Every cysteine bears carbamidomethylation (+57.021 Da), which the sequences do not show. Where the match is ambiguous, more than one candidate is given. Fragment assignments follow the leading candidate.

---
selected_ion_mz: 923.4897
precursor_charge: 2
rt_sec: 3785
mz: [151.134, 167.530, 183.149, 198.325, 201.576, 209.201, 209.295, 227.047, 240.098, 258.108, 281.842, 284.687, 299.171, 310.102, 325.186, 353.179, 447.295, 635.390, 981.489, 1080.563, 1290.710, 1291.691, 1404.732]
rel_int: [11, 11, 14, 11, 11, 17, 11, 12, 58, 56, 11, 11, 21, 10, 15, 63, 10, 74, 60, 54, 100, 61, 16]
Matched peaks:
635.390 → y5
981.489 → y9
1080.563 → y10 +V
1290.710 → y12 +PI
1404.732 → y13 +N
258.108 → b2 +EQ
240.098 → b2-H2O
353.179 → b3-H2O
299.171 → LAN internal
325.186 → NPI internal
Likeliest peptide: EQLANPIVSSGN[Deamidated]SLFLR - 90%
PTMs: deamidation on N12 | Formula: C81H132N22O27 | Monoisotopic mass: 1844.9632 Da | Error: +0.9 ppm | Explained intensity: 72% | From protein: Cubilin (CUBN, O60494) | Taxon: Homo sapiens | Stretches of unproven order: E1-Q2, L3-A4, P6-I7, S9-N12, S13-R17

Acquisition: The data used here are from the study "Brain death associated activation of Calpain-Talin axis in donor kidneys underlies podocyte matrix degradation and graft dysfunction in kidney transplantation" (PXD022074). Source organism: Homo sapiens. The sample: run type: fraction series; material: kidney cortex biopsy, pooled; fraction: gel slice 02. Proteolytic enzyme: trypsin. The peptides were measured on Q Exactive HF.